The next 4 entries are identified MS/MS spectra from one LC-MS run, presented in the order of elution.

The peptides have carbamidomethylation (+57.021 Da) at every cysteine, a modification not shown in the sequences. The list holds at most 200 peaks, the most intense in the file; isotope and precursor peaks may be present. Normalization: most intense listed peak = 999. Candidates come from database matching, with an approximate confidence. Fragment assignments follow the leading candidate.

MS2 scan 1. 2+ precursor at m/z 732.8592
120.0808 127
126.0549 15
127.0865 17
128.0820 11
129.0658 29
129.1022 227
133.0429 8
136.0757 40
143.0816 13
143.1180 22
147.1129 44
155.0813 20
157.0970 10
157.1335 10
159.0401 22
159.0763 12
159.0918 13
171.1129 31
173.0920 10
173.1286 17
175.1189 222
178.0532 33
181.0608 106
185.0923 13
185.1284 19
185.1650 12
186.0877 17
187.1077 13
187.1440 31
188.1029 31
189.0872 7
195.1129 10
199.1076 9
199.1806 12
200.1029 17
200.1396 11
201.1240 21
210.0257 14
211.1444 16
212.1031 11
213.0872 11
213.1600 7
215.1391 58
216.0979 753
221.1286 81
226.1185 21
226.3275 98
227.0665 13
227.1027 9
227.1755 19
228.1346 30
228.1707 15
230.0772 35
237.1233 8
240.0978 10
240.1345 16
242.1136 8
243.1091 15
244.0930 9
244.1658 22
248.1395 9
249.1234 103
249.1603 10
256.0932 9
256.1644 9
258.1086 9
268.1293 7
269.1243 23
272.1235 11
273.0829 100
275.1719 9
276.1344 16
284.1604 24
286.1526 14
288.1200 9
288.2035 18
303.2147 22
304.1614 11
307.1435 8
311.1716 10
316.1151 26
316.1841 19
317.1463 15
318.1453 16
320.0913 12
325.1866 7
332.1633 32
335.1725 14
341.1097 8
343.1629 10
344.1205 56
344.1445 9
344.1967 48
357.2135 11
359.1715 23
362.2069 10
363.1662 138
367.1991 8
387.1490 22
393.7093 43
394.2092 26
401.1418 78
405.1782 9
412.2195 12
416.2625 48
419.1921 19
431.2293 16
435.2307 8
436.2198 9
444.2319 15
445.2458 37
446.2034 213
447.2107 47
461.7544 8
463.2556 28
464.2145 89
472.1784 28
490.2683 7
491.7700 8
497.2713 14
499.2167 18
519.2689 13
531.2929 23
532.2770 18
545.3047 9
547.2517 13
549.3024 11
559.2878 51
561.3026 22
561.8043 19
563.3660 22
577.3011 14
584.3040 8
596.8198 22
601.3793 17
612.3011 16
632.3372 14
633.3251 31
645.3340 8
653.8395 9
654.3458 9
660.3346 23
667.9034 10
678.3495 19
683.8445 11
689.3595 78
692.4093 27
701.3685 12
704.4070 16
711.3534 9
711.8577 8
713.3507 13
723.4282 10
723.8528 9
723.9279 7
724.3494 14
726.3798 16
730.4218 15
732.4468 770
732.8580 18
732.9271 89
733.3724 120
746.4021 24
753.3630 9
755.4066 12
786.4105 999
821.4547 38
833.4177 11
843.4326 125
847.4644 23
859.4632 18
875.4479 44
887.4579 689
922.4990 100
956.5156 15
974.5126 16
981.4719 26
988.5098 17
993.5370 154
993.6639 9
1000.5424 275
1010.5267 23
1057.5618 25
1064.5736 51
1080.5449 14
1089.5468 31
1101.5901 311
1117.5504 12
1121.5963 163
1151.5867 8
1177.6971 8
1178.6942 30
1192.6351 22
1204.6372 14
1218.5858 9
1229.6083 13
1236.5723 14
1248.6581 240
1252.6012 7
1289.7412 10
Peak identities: [(175.1189, "y1 +R"), (304.1614, "y2 +E"), (532.2770, "y4 +VE"), (633.3251, "y5 +T"), (746.4021, "y6 +L"), (875.4479, "y7 +E"), (974.5126, "y8 +V"), (1089.5468, "y9 +D"), (1236.5723, "y10 +M(+15.99)"), (171.1129, "b2 +VA"), (228.1346, "b3 +G"), (286.1526, "y2-H2O"), (956.5156, "y8-H2O"), (1218.5858, "y10-H2O"), (1229.6083, "y11-CH4SO"), (311.1716, "b4-CH4SO"), (472.1784, "b5-H2O"), (143.1180, "a2"), (200.1396, "a3"), (723.8528, "precursor-NH3++"), (724.3494, "precursor-NH3++ M+1")]
Interpretation: VAGM(+15.99)DVELTVEER picked at isotope +1, 85% or other, 15%
Modifications: oxidation on M4 | Matched intensity: 6%
Probably mixed in: SQFTITPGSEQIR, 2+, precursor 732.38. Ions: b2 216.0979, y2 288.2035, b3 363.1662, y3 416.2625, b4 464.2145, y4 545.3047, b5 577.3011, y5 632.3372, b6 678.3495, y6 689.3595, y7 786.4105, y8 887.4579, y9 1000.5424, y10 1101.5901, y11 1248.6581

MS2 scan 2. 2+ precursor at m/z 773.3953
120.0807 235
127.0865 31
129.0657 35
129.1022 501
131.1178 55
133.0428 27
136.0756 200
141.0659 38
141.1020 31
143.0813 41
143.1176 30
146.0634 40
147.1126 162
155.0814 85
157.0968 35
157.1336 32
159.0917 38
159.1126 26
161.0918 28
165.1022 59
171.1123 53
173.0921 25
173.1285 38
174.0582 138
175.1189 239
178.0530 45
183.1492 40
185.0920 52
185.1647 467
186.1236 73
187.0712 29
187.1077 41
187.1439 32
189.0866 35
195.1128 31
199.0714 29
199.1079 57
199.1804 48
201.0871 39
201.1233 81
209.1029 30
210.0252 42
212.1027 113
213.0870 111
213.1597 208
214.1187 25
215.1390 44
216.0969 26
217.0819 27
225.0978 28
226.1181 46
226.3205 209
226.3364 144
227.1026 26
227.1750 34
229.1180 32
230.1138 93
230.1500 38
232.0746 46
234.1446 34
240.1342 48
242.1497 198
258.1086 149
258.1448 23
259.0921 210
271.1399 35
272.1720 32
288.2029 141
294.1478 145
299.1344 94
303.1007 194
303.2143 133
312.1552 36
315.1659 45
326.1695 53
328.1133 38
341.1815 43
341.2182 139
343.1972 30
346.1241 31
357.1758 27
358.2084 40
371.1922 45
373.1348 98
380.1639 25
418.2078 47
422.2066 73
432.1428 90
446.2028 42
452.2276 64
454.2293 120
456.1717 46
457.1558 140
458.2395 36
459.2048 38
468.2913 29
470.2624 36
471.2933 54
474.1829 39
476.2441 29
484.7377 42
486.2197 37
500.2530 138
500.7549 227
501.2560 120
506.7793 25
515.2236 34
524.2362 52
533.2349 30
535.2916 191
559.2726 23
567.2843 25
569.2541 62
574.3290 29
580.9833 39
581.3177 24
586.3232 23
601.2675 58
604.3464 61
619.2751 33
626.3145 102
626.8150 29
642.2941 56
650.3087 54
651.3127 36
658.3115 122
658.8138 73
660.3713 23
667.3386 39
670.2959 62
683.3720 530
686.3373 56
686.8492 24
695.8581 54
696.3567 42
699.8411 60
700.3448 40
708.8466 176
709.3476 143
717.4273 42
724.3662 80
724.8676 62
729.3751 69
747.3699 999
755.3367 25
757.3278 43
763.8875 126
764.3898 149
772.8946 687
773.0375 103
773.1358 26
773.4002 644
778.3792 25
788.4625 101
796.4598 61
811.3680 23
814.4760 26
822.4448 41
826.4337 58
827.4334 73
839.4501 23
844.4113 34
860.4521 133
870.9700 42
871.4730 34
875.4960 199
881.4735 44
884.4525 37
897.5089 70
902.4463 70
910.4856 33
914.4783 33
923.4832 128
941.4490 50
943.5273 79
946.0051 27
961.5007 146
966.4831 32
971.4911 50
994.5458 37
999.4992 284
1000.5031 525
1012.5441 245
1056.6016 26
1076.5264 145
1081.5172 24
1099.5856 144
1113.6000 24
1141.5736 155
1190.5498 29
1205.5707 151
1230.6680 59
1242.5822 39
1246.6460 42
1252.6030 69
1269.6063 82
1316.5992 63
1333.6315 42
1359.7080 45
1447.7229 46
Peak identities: [(147.1126, "y1 +K"), (294.1478, "y2 +M(+15.99)"), (422.2066, "y3 +Q"), (535.2916, "y4 +L"), (747.3699, "y6 +PD"), (860.4521, "y7 +L"), (961.5007, "y8 +T"), (1076.5264, "y9 +D"), (1205.5707, "y10 +E"), (1333.6315, "y11 +Q"), (213.1597, "b2 +VL"), (341.2182, "b3 +Q"), (470.2624, "b4 +E"), (686.3373, "b6 +DT"), (129.1022, "y1-H2O"), (230.1500, "y2-CH4SO"), (358.2084, "y3-CH4SO"), (471.2933, "y4-CH4SO"), (586.3232, "y5-CH4SO"), (683.3720, "y6-CH4SO"), (796.4598, "y7-CH4SO"), (897.5089, "y8-CH4SO"), (1141.5736, "y10-CH4SO"), (1316.5992, "y11-NH3"), (658.3115, "y11-H2O++"), (185.1647, "a2"), (764.3898, "precursor-H2O++"), (326.1695, "LPD internal"), (328.1133, "EDT-H2O internal"), (346.1241, "EDT internal"), (357.1758, "DLQ internal"), (371.1922, "LQE internal"), (373.1348, "QED internal"), (454.2293, "PDLQ internal"), (459.2048, "EDTL internal"), (474.1829, "QEDT internal"), (486.2197, "LQED internal"), (601.2675, "PDLQM(+15.99) internal"), (658.8138, "y11-H2O++ M+1")]
Interpretation: VLQEDTLPDLQM(+15.99)K, 99%
Modifications: oxidation on M12 | Mass error: +0.3 ppm | Matched intensity: 32% | From protein: Basigin (Bsg, P26453) | Protein positions: 177-189

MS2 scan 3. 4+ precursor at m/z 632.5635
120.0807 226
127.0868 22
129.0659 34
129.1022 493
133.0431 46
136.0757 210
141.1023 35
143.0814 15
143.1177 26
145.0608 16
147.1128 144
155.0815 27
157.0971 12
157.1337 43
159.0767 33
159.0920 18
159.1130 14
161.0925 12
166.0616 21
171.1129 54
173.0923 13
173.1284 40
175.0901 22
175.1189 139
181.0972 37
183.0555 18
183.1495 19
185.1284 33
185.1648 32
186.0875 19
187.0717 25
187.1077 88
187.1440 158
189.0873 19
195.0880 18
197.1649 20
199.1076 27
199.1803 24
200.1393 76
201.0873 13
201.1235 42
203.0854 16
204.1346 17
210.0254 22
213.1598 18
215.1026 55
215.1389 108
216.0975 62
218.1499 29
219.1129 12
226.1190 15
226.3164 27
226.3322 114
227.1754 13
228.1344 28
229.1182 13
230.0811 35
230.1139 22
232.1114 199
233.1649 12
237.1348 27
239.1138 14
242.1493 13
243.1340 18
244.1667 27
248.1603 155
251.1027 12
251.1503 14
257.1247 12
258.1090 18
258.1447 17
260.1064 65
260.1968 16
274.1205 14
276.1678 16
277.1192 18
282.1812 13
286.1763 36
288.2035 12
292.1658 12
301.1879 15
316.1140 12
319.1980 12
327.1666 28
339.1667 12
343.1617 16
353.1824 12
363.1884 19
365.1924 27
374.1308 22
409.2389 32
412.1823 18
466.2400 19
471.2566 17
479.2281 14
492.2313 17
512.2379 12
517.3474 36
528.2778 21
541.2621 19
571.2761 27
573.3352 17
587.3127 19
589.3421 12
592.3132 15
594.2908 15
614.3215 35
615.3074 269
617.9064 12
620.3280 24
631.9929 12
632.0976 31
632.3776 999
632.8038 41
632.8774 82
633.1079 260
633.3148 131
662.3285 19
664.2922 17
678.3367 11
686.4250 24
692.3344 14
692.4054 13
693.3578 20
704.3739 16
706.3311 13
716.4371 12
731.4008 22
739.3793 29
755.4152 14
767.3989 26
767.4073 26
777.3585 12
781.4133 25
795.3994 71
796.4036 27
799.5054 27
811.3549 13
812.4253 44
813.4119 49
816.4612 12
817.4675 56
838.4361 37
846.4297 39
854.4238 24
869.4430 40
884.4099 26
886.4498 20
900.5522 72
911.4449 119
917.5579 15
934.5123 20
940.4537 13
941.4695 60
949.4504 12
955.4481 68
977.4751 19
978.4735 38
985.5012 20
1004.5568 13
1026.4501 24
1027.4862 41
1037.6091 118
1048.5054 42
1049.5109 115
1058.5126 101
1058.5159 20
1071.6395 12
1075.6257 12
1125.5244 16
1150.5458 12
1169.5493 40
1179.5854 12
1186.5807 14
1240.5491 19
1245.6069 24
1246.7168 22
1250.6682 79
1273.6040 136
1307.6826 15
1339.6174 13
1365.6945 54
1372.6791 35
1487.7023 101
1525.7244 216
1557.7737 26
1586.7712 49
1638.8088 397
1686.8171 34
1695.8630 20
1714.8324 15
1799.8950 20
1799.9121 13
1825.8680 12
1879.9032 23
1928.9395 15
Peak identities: [(147.1128, "y1 +K"), (248.1603, "y2 +T"), (363.1884, "y3 +D"), (492.2313, "y4 +E"), (620.3280, "y5 +K"), (767.3989, "y6 +F"), (854.4238, "y7 +S"), (911.4449, "y8 +G"), (1058.5159, "y9 +F"), (1186.5807, "y10 +Q"), (1273.6040, "y11 +S"), (1372.6791, "y12 +V"), (1487.7023, "y13 +D"), (1586.7712, "y14 +V"), (1714.8324, "y15 +Q"), (471.2566, "b5"), (528.2778, "b6 +G"), (615.3074, "b7 +S"), (813.4119, "b9 +PT"), (941.4695, "b10 +Q"), (129.1022, "y1-H2O"), (173.0923, "y3-H2O++"), (1169.5493, "y10-NH3"), (282.1812, "b3-NH3"), (141.1023, "b3-H2O++"), (795.3994, "b9-H2O"), (662.3285, "b14-H2O++"), (587.3127, "a7"), (228.1344, "LGG internal"), (327.1666, "PTQ internal"), (343.1617, "QVD internal"), (541.2621, "PTQVD internal"), (120.0807, "Imm-F"), (796.4036, "b9-H2O M+1")]
Interpretation: KLGGDGSPTQVDVSQFGSFKEDTK, 99%
Modifications: none | Mass error: +0.4 ppm | Matched intensity: 25% | From protein: Microtubule-associated protein 1B (Map1b, P15205) | Protein positions: 1488-1511

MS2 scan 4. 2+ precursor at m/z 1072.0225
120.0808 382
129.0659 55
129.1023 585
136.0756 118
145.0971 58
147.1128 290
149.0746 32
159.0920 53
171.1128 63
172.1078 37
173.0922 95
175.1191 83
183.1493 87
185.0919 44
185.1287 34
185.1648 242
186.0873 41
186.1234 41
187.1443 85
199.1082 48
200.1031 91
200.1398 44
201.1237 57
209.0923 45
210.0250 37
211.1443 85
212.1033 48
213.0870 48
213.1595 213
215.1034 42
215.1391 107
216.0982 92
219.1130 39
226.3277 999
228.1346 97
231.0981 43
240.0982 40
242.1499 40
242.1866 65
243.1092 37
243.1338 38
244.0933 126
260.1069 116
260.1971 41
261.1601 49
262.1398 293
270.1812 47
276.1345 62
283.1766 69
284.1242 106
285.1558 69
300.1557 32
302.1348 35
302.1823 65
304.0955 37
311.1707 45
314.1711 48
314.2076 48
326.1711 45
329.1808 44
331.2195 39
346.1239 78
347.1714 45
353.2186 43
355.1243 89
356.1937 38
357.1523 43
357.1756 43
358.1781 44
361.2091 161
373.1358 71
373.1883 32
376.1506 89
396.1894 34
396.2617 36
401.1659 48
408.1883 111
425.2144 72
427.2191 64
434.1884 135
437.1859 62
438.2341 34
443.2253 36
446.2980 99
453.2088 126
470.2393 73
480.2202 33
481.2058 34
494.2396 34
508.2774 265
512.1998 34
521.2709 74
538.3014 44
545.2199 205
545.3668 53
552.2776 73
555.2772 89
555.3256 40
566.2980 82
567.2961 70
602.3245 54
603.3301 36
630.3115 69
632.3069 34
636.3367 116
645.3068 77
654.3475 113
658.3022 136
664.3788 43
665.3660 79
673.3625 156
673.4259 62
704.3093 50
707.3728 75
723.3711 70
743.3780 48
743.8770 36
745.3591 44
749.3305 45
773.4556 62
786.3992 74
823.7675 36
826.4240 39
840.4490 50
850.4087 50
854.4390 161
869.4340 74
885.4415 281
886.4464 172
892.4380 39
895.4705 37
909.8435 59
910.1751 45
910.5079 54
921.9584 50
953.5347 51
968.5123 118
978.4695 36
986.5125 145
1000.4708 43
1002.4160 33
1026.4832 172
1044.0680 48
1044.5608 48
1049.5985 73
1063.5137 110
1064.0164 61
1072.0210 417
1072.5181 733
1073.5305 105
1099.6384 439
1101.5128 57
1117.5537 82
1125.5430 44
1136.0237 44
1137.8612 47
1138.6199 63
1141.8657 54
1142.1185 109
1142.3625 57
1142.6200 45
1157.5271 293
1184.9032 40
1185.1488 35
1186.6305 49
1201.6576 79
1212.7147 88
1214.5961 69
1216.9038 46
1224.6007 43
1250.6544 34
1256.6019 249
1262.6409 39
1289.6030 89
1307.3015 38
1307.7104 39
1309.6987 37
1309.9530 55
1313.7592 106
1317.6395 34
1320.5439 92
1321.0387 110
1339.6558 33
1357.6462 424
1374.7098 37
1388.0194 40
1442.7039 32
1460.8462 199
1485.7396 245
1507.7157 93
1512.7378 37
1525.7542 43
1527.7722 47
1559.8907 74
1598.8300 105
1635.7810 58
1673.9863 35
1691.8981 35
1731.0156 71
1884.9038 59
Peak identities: [(147.1128, "y1 +K"), (262.1398, "y2 +D"), (361.2091, "y3 +V"), (508.2774, "y4 +F"), (636.3367, "y5 +Q"), (707.3728, "y6 +A"), (854.4390, "y7 +F"), (1026.4832, "y9 +GD"), (1157.5271, "y10 +M"), (1256.6019, "y11 +V"), (1357.6462, "y12 +T"), (1485.7396, "y13 +K"), (743.3780, "y13++"), (1598.8300, "y14 +L"), (173.0922, "b2 +AT"), (302.1348, "b3 +E"), (545.2199, "b5 +DQ"), (658.3022, "b6 +L"), (786.3992, "b7 +K"), (986.5125, "b9 +TV"), (1117.5537, "b10 +M"), (1289.6030, "b12 +GD"), (645.3068, "b12++"), (1507.7157, "b14 +FA"), (1635.7810, "b15 +Q"), (129.1023, "y1-H2O"), (284.1242, "b3-H2O"), (869.4340, "b8-H2O"), (968.5123, "b9-H2O"), (745.3591, "b14-H2O++"), (145.0971, "a2"), (630.3115, "a6"), (1063.5137, "precursor-NH3++"), (1072.0210, "precursor++"), (304.0955, "MGD internal"), (346.1239, "TED internal"), (347.1714, "FAQ internal"), (355.1243, "EDQ-H2O internal"), (357.1756, "DQL internal"), (373.1358, "EDQ internal"), (494.2396, "FAQF internal"), (120.0808, "Imm-F"), (743.8770, "y13++ M+1"), (1064.0164, "precursor-NH3++ M+1"), (1072.5181, "precursor++ M+1")]
Interpretation: ATEDQLKTVMGDFAQFVDK, 99%
Modifications: none | Mass error: +0.1 ppm | Matched intensity: 39% | From protein: Albumin (Alb, P02770) | Protein positions: 563-581

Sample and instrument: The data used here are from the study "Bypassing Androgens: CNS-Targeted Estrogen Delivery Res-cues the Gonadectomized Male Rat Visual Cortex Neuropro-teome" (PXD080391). The sample under study is from Rattus norvegicus. The study asks how androgen deprivation by orchiectomy changes the visual cortex proteome of male Brown Norway rats. It also tests whether brain-targeted estradiol delivery from DHED prodrug eye drops reverses these changes. The discovery comparison is intact (naive) versus orchiectomized rats, n=5 each; a second set compares orchiectomized rats given DHED or vehicle eye drops for 21 days. Visual cortex homogenized in 8 M urea, reduced, alkylated, trypsin digested, C18 cleanup; nanoLC on PepMap Neo C18 with Orbitrap Exploris 480, positive mode, DDA (90 min gradient) and DIA (60 min, variable 8 m/z windows). Conditions of this sample: strain: Brown Norway; material: visual cortex; treatment: orchiectomy. enzyme=trypsin. Measurements were performed with Orbitrap Exploris 480 as the instrument.